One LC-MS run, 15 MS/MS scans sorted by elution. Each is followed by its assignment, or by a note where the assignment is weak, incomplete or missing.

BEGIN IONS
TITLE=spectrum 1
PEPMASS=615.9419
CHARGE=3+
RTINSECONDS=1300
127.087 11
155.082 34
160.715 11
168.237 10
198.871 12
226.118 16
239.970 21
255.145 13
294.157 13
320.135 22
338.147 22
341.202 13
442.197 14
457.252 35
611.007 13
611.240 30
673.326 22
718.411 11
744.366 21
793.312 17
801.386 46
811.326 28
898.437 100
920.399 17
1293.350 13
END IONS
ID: EAHSEEGAHPGATDGQPR
Certainty: 0.90
Elemental formula: C74H112N26O30
Observed mass: 1844.804 Da
Peak assignments: 127.087 internal-PG-CO | 155.082 internal-PG | 226.118 internal-QP | 255.145 y2-NH3 | 320.135 b3-H2O | 338.147 b3 | 442.197 internal-PGATD | 457.252 y4 | 673.326 y6 | 744.366 y7 | 793.312 b8-H2O | 801.386 y8 | 811.326 b8 | 898.437 y9

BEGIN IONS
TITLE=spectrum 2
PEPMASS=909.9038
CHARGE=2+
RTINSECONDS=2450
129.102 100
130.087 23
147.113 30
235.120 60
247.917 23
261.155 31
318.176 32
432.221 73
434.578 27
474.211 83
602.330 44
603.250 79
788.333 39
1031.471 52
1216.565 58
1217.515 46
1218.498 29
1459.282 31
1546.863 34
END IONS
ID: [Gln->pyro-Glu]-QQPHEGQGAEGDAVNGNK
Certainty: 0.90
Elemental formula: C73H111N25O30
Observed mass: 1817.793 Da
Peak assignments: 129.102 y1-H2O | 130.087 y1-NH3 | 147.113 y1 | 235.120 internal-PH | 261.155 y2 | 318.176 y3 | 432.221 y4 | 474.211 b4 | 602.330 y6 | 603.250 b5 | 788.333 b7 | 1031.471 y11 | 1216.565 y13

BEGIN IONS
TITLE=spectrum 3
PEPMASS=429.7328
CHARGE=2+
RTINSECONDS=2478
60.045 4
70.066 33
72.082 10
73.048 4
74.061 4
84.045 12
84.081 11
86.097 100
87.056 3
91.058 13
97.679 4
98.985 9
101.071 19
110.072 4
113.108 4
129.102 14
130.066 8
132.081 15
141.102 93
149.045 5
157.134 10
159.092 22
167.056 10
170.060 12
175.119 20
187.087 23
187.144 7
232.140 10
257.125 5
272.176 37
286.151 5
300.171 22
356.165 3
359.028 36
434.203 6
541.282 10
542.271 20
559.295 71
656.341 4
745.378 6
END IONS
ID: LWQGAQR
Certainty: 0.95
Elemental formula: C38H59N13O10
Observed mass: 857.451 Da
Peak assignments: 84.045 imm(Q-NH3) | 86.097 imm(L/I) | 101.071 imm(Q) | 159.092 imm(W) | 175.119 y1 | 257.125 internal-QGA | 272.176 a2 | 286.151 y2-NH3 | 300.171 b2 | 542.271 y5-NH3 | 559.295 y5 | 745.378 y6

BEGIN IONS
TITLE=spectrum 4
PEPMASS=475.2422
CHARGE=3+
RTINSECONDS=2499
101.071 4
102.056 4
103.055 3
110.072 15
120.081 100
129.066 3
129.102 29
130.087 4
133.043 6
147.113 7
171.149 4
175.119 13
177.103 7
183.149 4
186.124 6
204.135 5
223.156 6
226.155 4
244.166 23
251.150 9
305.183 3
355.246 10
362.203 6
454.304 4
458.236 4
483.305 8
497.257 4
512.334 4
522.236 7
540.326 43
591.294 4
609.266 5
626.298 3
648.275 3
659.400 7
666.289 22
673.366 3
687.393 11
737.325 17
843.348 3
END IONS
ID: RVVQGFAGSC[Carbamidomethyl]GTGK
Certainty: 0.99
Elemental formula: C59H98N20O19S
Observed mass: 1422.705 Da
Peak assignments: 101.071 imm(Q) | 120.081 b2-NH3²⁺ | 129.066 internal-AG | 129.102 y1-H2O | 130.087 y1-NH3 | 133.043 imm(C(cam)) | 147.113 y1 | 186.124 y2-H2O | 204.135 y2 | 305.183 y3 | 355.246 b3 | 362.203 y4 | 483.305 b4 | 512.334 a5 | 522.236 y5 | 540.326 b5 | 609.266 y6 | 648.275 y7-H2O | 659.400 a6 | 666.289 y7 | 687.393 b6 | 737.325 y8
Probably co-isolated: HLM[Oxidation]VEC[Carbamidomethyl]GKPIPK (3+, m/z 475.59): 244.166 y2 | 251.150 b2 | 454.304 y4 | 497.257 b4 | 626.298 b5 | 843.348 b7

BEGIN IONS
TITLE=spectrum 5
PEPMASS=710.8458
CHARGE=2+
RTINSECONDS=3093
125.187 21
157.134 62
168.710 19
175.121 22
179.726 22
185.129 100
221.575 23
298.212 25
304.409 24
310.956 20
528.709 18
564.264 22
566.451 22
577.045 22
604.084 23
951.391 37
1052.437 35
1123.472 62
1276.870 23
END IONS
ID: ALIATGSQDTQC[Carbamidomethyl]R
Certainty: 0.99
Elemental formula: C56H97N19O22S
Observed mass: 1419.677 Da
Peak assignments: 157.134 a2 | 175.121 y1 | 185.129 b2 | 298.212 b3 | 564.264 y4 | 951.391 y8 | 1052.437 y9 | 1123.472 y10

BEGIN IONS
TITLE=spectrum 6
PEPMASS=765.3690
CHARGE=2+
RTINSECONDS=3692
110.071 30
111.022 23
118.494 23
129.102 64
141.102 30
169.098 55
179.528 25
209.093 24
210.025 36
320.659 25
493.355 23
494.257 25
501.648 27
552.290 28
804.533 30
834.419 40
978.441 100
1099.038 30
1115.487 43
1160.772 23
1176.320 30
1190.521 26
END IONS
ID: APVFHSDNLADTSR
Certainty: 0.60
Observed mass: 1528.723 Da
Peak assignments: 110.071 imm(H) | 141.102 a2 | 169.098 b2 | 552.290 b5 | 978.441 y9 | 1115.487 y10

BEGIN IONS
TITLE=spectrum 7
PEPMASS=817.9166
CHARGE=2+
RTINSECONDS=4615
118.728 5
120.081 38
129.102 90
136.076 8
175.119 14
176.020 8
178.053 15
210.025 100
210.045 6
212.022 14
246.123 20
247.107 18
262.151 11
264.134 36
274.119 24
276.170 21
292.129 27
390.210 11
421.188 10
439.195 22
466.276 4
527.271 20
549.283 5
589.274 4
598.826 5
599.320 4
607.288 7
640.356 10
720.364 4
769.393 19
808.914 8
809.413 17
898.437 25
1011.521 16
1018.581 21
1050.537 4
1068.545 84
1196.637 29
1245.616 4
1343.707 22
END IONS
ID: QYFKGLEELHQSR
Certainty: 0.99
Elemental formula: C73H111N21O22
Observed mass: 1633.819 Da
Peak assignments: 120.081 imm(F) | 136.076 imm(Y) | 175.119 y1 | 262.151 y2 | 264.134 a2 | 274.119 b2-H2O | 276.170 internal-FK | 292.129 b2 | 390.210 y3 | 421.188 b3-H2O | 439.195 b3 | 527.271 y4 | 549.283 b4-H2O | 598.826 y10²⁺ | 607.288 b5-NH3 | 640.356 y5 | 720.364 b6-NH3 | 769.393 y6 | 808.914 parent-H2O²⁺ | 809.413 parent-NH3²⁺ | 898.437 y7 | 1011.521 y8 | 1050.537 y9-H2O | 1068.545 y9 | 1196.637 y10 | 1245.616 b10 | 1343.707 y11

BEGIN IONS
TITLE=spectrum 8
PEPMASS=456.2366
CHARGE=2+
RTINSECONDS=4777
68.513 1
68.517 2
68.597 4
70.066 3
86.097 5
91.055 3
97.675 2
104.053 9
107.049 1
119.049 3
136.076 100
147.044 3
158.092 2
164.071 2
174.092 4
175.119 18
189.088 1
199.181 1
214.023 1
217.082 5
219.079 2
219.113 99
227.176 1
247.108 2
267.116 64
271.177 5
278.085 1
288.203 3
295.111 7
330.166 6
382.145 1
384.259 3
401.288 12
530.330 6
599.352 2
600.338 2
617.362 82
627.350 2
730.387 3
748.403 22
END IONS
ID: YMSELLR
Certainty: 0.99
Elemental formula: C40H66N10O12S
Observed mass: 910.459 Da
Peak assignments: 86.097 imm(L/I) | 104.053 imm(M) | 136.076 imm(Y) | 158.092 y1-NH3 | 175.119 y1 | 189.088 internal-SE-CO | 199.181 internal-LL-CO | 217.082 internal-SE | 219.079 internal-MS | 227.176 internal-LL | 267.116 a2 | 271.177 y2-NH3 | 288.203 y2 | 295.111 b2 | 330.166 internal-SEL | 382.145 b3 | 384.259 y3-NH3 | 401.288 y3 | 530.330 y4 | 599.352 y5-H2O | 600.338 y5-NH3 | 617.362 y5 | 730.387 y6-H2O | 748.403 y6

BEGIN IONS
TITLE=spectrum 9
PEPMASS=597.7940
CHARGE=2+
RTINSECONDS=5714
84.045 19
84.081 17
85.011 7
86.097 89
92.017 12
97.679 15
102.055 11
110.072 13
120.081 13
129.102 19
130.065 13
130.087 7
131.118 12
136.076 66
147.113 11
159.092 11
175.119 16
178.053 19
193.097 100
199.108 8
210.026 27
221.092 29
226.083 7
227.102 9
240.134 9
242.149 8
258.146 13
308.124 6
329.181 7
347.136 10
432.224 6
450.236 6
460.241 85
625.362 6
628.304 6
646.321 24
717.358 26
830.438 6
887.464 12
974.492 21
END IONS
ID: GYSGLAWPSEK
Certainty: 0.99
Elemental formula: C55H79N13O17
Observed mass: 1193.573 Da
Peak assignments: 84.045 imm(E-H2O) | 84.081 imm(K-NH3) | 86.097 imm(L/I) | 102.055 imm(E) | 129.102 y1-H2O | 130.087 y1-NH3 | 136.076 imm(Y) | 147.113 y1 | 159.092 imm(W) | 193.097 a2 | 221.092 b2 | 242.149 internal-GLA | 258.146 y2-H2O | 308.124 b3 | 329.181 internal-SGLA | 347.136 b4-H2O | 460.241 y4 | 628.304 y5-H2O | 646.321 y5 | 717.358 y6 | 830.438 y7 | 887.464 y8 | 974.492 y9

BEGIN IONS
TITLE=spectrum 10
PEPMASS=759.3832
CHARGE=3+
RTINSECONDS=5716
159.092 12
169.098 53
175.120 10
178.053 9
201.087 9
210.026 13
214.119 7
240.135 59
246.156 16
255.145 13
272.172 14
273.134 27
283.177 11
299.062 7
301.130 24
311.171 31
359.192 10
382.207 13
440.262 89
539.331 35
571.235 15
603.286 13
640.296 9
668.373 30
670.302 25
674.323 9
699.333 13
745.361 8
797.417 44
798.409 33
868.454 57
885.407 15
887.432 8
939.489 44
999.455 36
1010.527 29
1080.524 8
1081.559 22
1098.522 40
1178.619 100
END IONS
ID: NWKPETENVPAAAAEEVPAPR
Certainty: 0.99
Elemental formula: C100H154N28O33
Observed mass: 2275.128 Da
Peak assignments: 159.092 imm(W) | 169.098 internal-PA | 175.120 y1 | 201.087 internal-AE | 214.119 internal-NV | 240.135 internal-PAA | 255.145 y2-NH3 | 272.172 y2 | 273.134 a2 | 301.130 b2 | 311.171 internal-NVP | 382.207 internal-NVPA | 440.262 y4 | 539.331 y5 | 571.235 internal-PETEN | 668.373 y6 | 670.302 internal-PETENV | 797.417 y7 | 868.454 y8 | 885.407 b7 | 939.489 y9 | 999.455 b8 | 1010.527 y10 | 1081.559 y11 | 1098.522 b9 | 1178.619 y12

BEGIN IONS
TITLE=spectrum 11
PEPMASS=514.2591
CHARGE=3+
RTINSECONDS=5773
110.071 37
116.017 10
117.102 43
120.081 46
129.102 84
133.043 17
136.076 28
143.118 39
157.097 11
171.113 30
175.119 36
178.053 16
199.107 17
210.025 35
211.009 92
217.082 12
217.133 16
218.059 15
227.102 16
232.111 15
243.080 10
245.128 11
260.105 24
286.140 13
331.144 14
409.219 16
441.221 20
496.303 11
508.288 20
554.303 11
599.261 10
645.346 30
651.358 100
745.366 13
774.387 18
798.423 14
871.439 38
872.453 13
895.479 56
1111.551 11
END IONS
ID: VC[Carbamidomethyl]GLDTPFPLHER
Certainty: 0.99
Elemental formula: C68H105N19O20S
Observed mass: 1539.755 Da
Peak assignments: 110.071 imm(H) | 120.081 imm(F) | 133.043 imm(C(cam)) | 175.119 y1 | 232.111 a2 | 260.105 b2 | 286.140 internal-GLD | 331.144 internal-C[Carbamidomethyl]GL | 441.221 y3 | 554.303 y4 | 651.358 y5 | 798.423 y6 | 895.479 y7 | 1111.551 y9

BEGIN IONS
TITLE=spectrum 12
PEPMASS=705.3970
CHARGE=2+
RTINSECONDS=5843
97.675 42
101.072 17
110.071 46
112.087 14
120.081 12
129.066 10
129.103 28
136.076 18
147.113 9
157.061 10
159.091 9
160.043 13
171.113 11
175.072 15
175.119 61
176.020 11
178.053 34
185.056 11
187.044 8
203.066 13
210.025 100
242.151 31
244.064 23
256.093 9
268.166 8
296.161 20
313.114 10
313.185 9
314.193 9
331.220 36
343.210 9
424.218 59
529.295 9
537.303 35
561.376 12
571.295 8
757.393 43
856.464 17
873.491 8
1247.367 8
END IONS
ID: [Gln->pyro-Glu]-QALQLVSVQERR
Certainty: 0.90
Elemental formula: C60H104N20O19
Observed mass: 1408.779 Da
Peak assignments: 101.072 imm(Q) | 112.087 imm(R-NH3) | 175.119 y1 | 268.166 a3 | 296.161 b3 | 313.185 internal-ALQ | 314.193 y2-NH3 | 331.220 y2 | 424.218 b4 | 537.303 b5 | 571.295 y4-NH3 | 757.393 y6-NH3 | 856.464 y7-NH3 | 873.491 y7

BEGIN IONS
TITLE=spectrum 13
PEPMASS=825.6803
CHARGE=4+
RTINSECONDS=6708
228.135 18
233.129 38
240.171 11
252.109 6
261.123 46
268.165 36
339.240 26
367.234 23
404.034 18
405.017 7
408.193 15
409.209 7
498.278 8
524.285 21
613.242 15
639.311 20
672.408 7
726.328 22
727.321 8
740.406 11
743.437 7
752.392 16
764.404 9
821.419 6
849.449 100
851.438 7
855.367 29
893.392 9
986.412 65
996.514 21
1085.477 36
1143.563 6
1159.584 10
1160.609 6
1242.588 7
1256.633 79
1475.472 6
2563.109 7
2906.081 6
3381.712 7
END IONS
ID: LNNLERPTGVKHNQQNTVPYFPLDTFTR
Certainty: 0.90
Elemental formula: C147H227N43O44
Observed mass: 3298.692 Da
Peak assignments: 228.135 b2 | 408.193 internal-PYF | 524.285 y4 | 639.311 y5 | 740.406 b6 | 752.392 y6 | 821.419 parent-NH3⁴⁺ | 849.449 y7 | 996.514 y8 | 1159.584 y9 | 1256.633 y10

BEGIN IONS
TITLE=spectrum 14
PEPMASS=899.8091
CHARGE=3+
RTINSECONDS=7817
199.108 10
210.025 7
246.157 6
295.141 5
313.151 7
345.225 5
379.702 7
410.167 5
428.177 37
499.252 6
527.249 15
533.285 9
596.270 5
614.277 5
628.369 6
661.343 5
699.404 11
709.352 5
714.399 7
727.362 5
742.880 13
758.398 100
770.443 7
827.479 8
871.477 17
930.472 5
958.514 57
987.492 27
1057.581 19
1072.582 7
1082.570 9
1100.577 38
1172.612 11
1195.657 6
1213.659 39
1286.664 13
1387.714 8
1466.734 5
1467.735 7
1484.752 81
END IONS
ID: ESGLKLAAC[Carbamidomethyl]GIIPTNDVSLPQGMVAR
Certainty: 0.99
Elemental formula: C115H197N33O37S2
Observed mass: 2696.405 Da
Peak assignments: 199.108 internal-PT | 246.157 y2 | 295.141 internal-PTN-H2O | 313.151 internal-PTN | 345.225 y3 | 379.702 y7²⁺ | 428.177 internal-PTND | 527.249 internal-PTNDV | 533.285 y5 | 614.277 internal-PTNDVS | 628.369 b6 | 661.343 y6 | 699.404 b7 | 742.880 y14²⁺ | 758.398 y7 | 770.443 b8 | 871.477 y8 | 930.472 b9 | 958.514 y9 | 987.492 b10 | 1057.581 y10 | 1072.582 a11 | 1082.570 b11-H2O | 1100.577 b11 | 1172.612 y11 | 1195.657 b12-H2O | 1213.659 b12 | 1286.664 y12 | 1387.714 y13 | 1466.734 y14-H2O | 1467.735 y14-NH3 | 1484.752 y14

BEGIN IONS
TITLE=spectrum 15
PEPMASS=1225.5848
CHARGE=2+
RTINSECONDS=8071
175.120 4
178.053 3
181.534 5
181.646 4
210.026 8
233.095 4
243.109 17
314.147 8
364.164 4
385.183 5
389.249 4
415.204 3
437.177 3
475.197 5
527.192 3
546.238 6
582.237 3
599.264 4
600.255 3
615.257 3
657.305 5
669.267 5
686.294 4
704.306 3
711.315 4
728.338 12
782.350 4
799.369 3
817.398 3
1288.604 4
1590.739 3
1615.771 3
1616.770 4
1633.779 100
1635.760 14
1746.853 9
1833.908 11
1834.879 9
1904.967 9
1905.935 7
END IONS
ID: TMNQAASIPTFTFTEEYELTR
Certainty: 0.90
Elemental formula: C108H164N26O37S
Observed mass: 2449.155 Da
Peak assignments: 175.120 y1 | 233.095 b2 | 243.109 internal-NQ | 314.147 internal-NQA | 385.183 internal-NQAA | 389.249 y3 | 475.197 b4 | 546.238 b5 | 599.264 b6-H2O | 600.255 b6-NH3 | 686.294 b7-H2O | 704.306 b7 | 799.369 b8-H2O | 817.398 b8 | 1288.604 y10 | 1615.771 y13-H2O | 1616.770 y13-NH3 | 1633.779 y13 | 1746.853 y14 | 1833.908 y15

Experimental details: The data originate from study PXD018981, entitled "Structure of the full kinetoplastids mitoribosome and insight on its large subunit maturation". Organisms in this study: Leishmania tarentolae and Trypanosoma cruzi cruzi. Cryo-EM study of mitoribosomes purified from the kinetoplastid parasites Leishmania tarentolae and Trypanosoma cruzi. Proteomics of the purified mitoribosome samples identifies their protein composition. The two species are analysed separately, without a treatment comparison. Cleaved with trypsin. Instrument used: Q Exactive. Fragmentation used: HCD.